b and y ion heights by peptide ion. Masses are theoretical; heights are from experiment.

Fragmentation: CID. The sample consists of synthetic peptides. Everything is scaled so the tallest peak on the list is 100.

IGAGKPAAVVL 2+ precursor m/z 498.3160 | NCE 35
171.1128	2	b2
231.1703	16	y2
383.2345	19	b9^2
401.2758	3	y4
413.2633	2	y9^2
427.2664	10	b5
432.7687	100	b10^2
441.7740	2	y10^2
569.3657	3	y6
595.3562	2	b7
666.3933	5	b8
697.4607	5	y7
754.4822	2	y8
765.4617	69	b9
825.5193	3	y9
864.5302	12	b10
882.5407	2	y10

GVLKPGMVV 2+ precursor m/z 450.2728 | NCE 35
157.0972	13	b2
217.1547	20	y2
270.1812	13	b3
342.1991	4	b7^2
372.2278	18	y7^2
391.7333	47	b8^2
398.2762	11	b4
421.7621	2	y8^2
502.2694	35	y5
630.3643	24	y6
683.3909	66	b7
743.4484	72	y7
782.4593	100	b8

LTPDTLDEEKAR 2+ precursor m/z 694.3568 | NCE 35
374.2510	1	y3
481.2511	5	y8^2
503.2936	1	y4
587.2910	100	y10^2
632.3362	3	y5
637.8148	4	y11^2
747.3632	3	y6
860.4472	2	y7
961.4949	3	y8
1173.5746	7	y10

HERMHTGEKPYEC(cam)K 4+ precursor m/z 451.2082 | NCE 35
147.1128	2	y1
212.1086	3	b3^2
267.1088	5	b2
277.6288	1	b4^2
307.1435	29	y2
326.8119	1	b8^3
337.4919	2	y8^3
346.1583	14	b5^2
348.6547	100	y5^2
369.5102	4	b9^3
371.1745	1	y9^3
396.6821	10	b6^2
401.8611	20	b10^3
412.7022	6	y6^2
416.8608	3	y10^3
423.2099	3	b3
425.1928	13	b7^2
436.1860	14	y3
460.5409	2	y11^3
477.2235	3	y7^2
489.7141	32	b8^2
499.2297	24	b12^3
505.7342	9	y8^2
512.5746	16	y12^3
552.5733	37	b13^3
554.2504	63	b4
555.5888	33	y13^3
556.2581	40	y9^2
599.2494	25	y4
602.2880	2	b10^2
624.7875	2	y10^2
690.3077	2	y11^2
691.3093	7	b5
696.3021	35	y5
748.3410	5	b12^2
849.3784	1	b7
978.4210	4	b8

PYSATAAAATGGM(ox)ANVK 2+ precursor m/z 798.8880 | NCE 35
246.1812	3	y2
261.1234	7	b2
348.1554	9	b3
360.2242	7	y3
397.1973	3	y8^2
419.1925	11	b4
431.2613	12	y4
432.7158	3	y9^2
468.2344	5	y10^2
503.7529	4	y11^2
520.2402	12	b5
539.2715	5	y12^2
578.2966	11	y5
589.7953	3	y13^2
591.2773	27	b6
625.3139	6	y14^2
635.3181	35	y6
662.3144	29	b7
692.3396	95	y7
733.3515	49	b8
750.3616	12	y16^2
793.3873	7	y8
804.3887	3	b9
864.4244	100	y9
905.4363	37	b10
935.4615	89	y10
962.4578	13	b11
1006.4986	92	y11
1019.4792	27	b12
1077.5358	51	y12
1166.5146	11	b13
1178.5834	29	y13
1237.5518	9	b14
1249.6205	10	y14
1336.6526	16	y15
1351.5947	10	b15
1450.6631	17	b16

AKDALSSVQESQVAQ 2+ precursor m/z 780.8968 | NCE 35
315.1663	5	b3
386.2034	13	b4
386.7136	4	b8^2
445.2405	11	y4
499.2875	41	b5
515.2642	13	b10^2
532.2725	31	y5
558.7802	3	b11^2
586.3195	34	b6
661.3151	34	y6
672.3437	5	b13^2
673.3515	24	b7
707.8622	94	b14^2
745.3783	10	y14^2
772.4199	100	b8
789.3737	26	y7
888.4421	25	y8
900.4785	56	b9
975.4742	27	y9
1029.5211	66	b10
1062.5062	57	y10
1116.5531	23	b11
1175.5902	11	y11
1246.6273	6	y12
1343.6802	2	b13
1361.6543	4	y13
1414.7173	51	b14

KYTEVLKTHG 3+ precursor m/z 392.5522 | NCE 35
213.0982	3	y2
278.1661	5	y5^2
314.1459	8	y3
327.7003	21	y6^2
367.7078	16	b6^2
442.2408	25	y4
522.2559	7	b4
524.2771	100	y9^2
555.3250	7	y5
621.3243	3	b5
654.3933	2	y6
783.4359	2	y7

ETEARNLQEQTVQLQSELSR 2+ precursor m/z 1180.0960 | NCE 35
375.2350	4	y3
504.2776	1	y4
587.2784	3	b5
591.3097	4	y5
700.3442	3	b12^2
701.3213	5	b6
709.3677	1	y12^2
719.3682	4	y6
814.4053	3	b7
832.4523	8	y7
942.4639	9	b8
960.5109	11	y8
965.0110	4	y16^2
992.9822	4	b17^2
1000.5296	100	y17^2
1059.5793	7	y9
1065.0509	2	y18^2
1071.5065	18	b9
1093.0402	1	b19^2
1115.5747	41	y19^2
1160.6270	8	y10
1199.5651	3	b10
1288.6855	21	y11
1300.6128	3	b11
1399.6812	8	b12
1417.7281	9	y12
1527.7397	6	b13
1545.7867	7	y13
1640.8239	6	b14
1658.8708	7	y14
1768.8824	3	b15
1772.9137	6	y15
1984.9570	4	b17

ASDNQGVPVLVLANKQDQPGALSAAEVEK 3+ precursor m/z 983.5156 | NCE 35
516.2049	1	b5
536.2877	1	y11^2
672.2947	5	b7
733.3727	2	y7
769.3475	1	b8
842.9286	3	y16^2
846.4567	2	y8
868.4159	3	b9
875.4601	3	b17^2
878.4472	5	y17^2
917.4938	2	y9
934.9893	11	y18^2
939.4894	4	b18^2
974.5153	5	y10
1041.0656	6	y20^2
1071.5681	7	y11
1080.5684	2	b11
1139.1261	100	y22^2
1188.6603	5	y23^2
1199.6266	5	y12
1217.1710	29	y24^2
1281.2003	4	y25^2
1287.6615	1	b26^2
1338.2218	2	y26^2

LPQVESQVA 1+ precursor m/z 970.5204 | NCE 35
339.2027	2	b3
438.2711	6	b4
567.3137	15	b5
632.3250	2	y6
654.3457	9	b6
760.3835	2	y7
782.4043	36	b7
857.4363	3	y8
881.4727	100	b8

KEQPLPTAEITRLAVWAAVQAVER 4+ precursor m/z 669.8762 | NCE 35
258.1448	2	b2
301.6665	3	y5^2
304.1616	8	y2
351.2007	3	y6^2
386.2034	3	b3
403.2299	22	y3
422.2378	3	y8^2
474.2671	30	y4
515.2775	7	y9^2
516.9630	4	b14^3
549.9858	5	b15^3
554.3058	3	b10^2
564.8116	2	y10^2
602.3256	51	y5
604.8297	4	b11^2
612.0122	14	b16^3
635.6913	85	b17^3
656.8723	1	y12^2
659.3703	21	b18^3
682.8802	2	b12^2
692.3931	48	b19^3
701.3940	23	y6
735.0793	9	b20^3
739.4223	2	b13^2
758.7584	100	b21^3
772.4312	21	y7
774.9409	34	b14^2
785.4467	2	y14^2
791.7811	15	b22^3
824.4750	77	b15^2
834.7953	12	b23^3
843.4683	7	y8
906.5099	1	y16^2
917.5147	37	b16^2
953.0333	35	b17^2
988.5518	76	b18^2
1029.5476	2	y9
1038.0861	15	b19^2
1102.1154	2	b20^2
1137.6339	3	b21^2

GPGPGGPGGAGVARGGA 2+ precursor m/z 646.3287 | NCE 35
212.1030	3	b3
309.1557	3	b4
360.1990	1	y4
366.1772	14	b5
423.1987	15	b6
431.2361	1	y5
435.2330	7	y11^2
463.7438	7	y12^2
492.2545	7	y13^2
520.2514	5	b7
530.3045	3	y6
540.7809	97	y14^2
544.7834	9	b14^2
569.2916	100	y15^2
573.2941	15	b15^2
577.2729	18	b8
587.3260	8	y7
601.8049	2	b16^2
617.8180	23	y16^2
634.2944	22	b9
705.3315	4	b10
715.3846	13	y9
772.4060	11	y10
861.4213	3	b12
869.4588	53	y11
926.4802	37	y12
932.4584	2	b13
983.5017	14	y13
1080.5544	7	y14
1137.5759	14	y15
1145.5811	1	b15